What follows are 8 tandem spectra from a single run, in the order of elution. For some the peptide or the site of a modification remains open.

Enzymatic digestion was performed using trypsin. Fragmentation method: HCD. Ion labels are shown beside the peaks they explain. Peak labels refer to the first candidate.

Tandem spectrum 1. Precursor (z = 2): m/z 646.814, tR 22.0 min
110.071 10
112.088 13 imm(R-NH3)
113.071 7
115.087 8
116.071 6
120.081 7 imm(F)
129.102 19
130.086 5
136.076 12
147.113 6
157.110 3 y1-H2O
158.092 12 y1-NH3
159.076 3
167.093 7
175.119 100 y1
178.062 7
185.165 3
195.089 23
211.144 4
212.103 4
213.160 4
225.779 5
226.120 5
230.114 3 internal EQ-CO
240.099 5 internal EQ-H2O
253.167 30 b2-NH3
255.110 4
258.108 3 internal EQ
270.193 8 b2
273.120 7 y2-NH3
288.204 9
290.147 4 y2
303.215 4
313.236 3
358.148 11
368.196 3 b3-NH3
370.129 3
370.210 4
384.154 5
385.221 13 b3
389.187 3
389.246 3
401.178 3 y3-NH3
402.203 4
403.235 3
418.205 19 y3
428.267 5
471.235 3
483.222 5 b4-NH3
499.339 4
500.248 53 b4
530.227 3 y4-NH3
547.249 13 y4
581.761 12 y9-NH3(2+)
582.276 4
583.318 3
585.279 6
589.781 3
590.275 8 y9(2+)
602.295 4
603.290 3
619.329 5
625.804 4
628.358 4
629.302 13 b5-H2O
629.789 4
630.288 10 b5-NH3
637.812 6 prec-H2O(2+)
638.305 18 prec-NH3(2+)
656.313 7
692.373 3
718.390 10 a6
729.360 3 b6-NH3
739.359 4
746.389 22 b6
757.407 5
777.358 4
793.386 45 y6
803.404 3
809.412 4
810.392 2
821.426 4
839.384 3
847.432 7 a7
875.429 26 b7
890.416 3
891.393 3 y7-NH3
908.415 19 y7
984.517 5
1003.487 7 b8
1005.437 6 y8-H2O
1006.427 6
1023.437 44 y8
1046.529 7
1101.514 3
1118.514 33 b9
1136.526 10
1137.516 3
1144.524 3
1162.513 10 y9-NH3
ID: LRDDFVEQDR
Confidence: 99%
Other contenders: none
PTMs: none
Share of listed intensity explained: 65%
Cleavages seen: 8 of 9
Termini: one end was not made by the enzyme

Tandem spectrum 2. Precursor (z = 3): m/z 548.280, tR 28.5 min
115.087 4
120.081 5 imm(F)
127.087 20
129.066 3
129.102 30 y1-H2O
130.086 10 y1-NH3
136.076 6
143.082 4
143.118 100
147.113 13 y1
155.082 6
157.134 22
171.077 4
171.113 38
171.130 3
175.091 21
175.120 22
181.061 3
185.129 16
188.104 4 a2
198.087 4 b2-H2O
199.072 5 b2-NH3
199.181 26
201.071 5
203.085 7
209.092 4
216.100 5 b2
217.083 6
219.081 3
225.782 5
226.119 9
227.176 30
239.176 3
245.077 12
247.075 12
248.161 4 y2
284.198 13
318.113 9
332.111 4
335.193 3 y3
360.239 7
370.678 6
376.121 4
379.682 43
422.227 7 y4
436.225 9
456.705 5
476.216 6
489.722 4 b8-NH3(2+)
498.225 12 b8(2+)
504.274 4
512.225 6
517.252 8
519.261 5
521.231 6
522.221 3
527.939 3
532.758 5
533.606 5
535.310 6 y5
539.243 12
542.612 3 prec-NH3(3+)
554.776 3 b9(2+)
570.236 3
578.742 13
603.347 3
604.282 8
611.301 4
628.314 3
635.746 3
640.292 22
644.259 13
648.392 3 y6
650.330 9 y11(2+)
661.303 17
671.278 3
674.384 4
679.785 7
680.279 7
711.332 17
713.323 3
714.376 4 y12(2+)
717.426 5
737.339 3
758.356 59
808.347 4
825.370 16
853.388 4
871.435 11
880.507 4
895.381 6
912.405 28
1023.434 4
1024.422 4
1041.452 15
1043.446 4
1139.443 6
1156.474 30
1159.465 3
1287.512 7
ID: TNKPQFQEIISSTK with a sodium ion in place of a proton (+21.982 Da); the site is not settled
Confidence: 40%
Other contenders: none

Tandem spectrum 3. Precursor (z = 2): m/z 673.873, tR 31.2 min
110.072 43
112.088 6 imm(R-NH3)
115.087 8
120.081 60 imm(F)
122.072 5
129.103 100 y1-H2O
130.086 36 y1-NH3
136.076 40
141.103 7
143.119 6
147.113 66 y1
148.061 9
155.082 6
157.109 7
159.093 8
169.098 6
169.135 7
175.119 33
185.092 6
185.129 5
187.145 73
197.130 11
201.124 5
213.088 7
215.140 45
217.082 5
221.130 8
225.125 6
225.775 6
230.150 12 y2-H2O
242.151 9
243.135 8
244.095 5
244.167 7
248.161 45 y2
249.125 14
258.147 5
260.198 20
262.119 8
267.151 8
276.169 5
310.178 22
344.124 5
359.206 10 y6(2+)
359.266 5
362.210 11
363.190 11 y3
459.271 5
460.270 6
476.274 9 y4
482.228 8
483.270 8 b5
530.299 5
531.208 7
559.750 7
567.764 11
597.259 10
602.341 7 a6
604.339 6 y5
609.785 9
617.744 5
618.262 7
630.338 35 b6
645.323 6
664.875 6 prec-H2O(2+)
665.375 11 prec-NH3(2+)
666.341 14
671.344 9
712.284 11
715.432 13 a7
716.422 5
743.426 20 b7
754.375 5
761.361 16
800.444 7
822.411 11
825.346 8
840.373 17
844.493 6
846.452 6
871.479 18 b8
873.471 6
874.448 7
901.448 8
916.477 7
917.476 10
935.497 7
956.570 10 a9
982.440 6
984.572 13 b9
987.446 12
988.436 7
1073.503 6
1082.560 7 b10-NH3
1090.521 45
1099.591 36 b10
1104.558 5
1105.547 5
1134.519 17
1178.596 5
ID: RSAPAFIQLDTK
Confidence: 99%
Other contenders: none
PTMs: none
Share of listed intensity explained: 39%
Cleavages seen: 7 of 11
Termini: one end was not made by the enzyme

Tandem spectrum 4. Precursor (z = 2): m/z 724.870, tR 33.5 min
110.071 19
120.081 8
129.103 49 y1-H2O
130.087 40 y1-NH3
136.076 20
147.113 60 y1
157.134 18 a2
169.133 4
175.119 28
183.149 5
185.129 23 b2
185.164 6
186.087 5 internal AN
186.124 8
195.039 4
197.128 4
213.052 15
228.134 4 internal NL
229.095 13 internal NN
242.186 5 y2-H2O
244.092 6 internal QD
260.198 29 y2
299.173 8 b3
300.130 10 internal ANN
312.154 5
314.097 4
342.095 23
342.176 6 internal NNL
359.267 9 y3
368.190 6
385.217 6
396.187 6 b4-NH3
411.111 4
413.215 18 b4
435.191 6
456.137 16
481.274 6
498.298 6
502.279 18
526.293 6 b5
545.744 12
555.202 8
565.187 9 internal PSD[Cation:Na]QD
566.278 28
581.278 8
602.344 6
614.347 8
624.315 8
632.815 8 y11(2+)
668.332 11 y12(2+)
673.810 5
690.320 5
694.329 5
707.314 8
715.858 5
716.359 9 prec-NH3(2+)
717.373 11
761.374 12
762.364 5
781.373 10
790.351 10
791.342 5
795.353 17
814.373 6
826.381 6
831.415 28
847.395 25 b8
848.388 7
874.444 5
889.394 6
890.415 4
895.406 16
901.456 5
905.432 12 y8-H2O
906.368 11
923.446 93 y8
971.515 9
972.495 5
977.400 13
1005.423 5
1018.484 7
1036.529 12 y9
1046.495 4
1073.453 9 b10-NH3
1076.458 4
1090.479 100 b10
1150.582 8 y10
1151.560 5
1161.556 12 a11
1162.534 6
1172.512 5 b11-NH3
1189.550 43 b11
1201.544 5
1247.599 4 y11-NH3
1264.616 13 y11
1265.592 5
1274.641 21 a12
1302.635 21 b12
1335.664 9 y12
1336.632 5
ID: IANNLPSDQDVIK plus a sodium ion in place of a proton (+21.982 Da), site not determined
Confidence: 90%
Other contenders: none

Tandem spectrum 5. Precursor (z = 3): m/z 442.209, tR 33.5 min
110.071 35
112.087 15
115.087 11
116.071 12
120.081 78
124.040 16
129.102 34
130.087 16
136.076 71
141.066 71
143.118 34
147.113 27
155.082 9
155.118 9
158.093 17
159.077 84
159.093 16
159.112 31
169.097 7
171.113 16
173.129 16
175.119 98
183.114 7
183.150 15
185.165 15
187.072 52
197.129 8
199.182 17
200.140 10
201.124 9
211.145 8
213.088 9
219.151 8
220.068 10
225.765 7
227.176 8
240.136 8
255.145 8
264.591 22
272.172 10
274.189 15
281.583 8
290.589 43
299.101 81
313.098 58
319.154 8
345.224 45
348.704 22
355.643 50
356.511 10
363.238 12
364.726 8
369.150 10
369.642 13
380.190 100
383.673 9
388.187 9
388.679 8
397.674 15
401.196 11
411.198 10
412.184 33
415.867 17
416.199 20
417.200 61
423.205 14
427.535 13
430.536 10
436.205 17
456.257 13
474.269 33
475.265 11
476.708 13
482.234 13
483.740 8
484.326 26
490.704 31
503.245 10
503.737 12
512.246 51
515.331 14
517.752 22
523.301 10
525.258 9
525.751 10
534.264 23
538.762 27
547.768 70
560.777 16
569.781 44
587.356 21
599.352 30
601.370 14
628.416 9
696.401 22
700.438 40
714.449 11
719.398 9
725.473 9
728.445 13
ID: unknown

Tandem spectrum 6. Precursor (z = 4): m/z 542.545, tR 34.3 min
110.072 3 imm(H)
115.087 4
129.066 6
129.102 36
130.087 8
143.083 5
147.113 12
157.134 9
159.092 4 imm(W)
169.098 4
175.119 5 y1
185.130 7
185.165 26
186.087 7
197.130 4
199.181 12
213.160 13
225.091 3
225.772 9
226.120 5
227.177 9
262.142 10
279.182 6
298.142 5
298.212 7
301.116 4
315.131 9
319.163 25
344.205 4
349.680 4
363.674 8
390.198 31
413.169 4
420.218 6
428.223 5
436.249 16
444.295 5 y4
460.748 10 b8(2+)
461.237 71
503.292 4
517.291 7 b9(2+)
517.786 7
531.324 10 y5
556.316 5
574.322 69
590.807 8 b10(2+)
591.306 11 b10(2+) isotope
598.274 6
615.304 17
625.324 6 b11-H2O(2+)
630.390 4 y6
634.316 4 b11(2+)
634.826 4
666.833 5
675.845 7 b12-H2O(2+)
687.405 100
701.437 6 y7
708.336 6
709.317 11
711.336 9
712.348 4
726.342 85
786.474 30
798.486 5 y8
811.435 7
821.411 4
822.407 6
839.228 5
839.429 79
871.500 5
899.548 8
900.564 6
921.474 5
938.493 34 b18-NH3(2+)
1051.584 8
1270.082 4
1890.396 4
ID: RVWVGQHGLM[Oxidation]STPAVSAVVR picked at isotope +1
Confidence: 90%
Other contenders: none
PTMs: oxidation on M10
Share of listed intensity explained: 13%
Cleavages seen: 10 of 19

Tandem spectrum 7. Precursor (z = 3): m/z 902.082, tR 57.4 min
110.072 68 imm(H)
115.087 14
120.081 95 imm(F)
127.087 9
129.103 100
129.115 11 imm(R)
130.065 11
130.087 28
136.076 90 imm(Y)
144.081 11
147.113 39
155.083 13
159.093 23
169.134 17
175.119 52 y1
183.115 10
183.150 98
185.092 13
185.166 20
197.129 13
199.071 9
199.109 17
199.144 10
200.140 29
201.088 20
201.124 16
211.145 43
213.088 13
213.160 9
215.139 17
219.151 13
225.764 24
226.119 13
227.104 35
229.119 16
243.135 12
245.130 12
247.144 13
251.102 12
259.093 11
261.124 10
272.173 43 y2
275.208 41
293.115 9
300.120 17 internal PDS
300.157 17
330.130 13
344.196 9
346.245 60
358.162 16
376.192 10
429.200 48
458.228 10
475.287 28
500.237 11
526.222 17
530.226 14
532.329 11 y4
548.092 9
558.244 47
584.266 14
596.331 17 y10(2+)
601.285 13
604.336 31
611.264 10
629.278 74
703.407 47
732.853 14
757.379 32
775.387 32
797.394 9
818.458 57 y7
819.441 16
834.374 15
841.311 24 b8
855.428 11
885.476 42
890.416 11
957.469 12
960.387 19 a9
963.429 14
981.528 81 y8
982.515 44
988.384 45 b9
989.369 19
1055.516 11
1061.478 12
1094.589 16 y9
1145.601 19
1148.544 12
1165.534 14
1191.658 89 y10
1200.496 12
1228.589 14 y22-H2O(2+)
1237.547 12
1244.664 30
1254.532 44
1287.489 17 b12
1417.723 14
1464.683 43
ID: N[Deamidated]DNSHGTNFPDSPEPIYGTQFLPR
Confidence: 45%
Other contenders: NDNSHGTN[Deamidated]FPDSPEPIYGTQFLPR, 20%; NDN[Deamidated]SHGTNFPDSPEPIYGTQFLPR, 20%
The fragments leave the site open.

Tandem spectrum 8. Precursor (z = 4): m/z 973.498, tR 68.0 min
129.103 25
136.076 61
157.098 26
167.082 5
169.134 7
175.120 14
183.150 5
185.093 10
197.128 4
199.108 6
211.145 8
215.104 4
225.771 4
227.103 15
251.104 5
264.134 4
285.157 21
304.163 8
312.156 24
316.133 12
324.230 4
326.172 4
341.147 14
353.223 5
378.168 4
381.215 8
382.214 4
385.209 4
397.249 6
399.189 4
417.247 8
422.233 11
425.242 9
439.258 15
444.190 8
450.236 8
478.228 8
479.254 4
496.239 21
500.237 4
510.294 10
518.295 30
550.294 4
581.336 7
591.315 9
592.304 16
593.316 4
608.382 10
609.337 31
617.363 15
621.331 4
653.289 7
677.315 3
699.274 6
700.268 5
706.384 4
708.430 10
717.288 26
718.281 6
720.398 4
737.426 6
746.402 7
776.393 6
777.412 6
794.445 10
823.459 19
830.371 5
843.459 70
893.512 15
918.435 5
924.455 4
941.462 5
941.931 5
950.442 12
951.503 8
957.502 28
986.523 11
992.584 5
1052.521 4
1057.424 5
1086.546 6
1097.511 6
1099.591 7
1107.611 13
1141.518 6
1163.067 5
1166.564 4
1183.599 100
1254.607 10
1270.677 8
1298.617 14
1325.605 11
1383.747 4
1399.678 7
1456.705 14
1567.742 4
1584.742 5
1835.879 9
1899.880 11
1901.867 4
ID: no confident match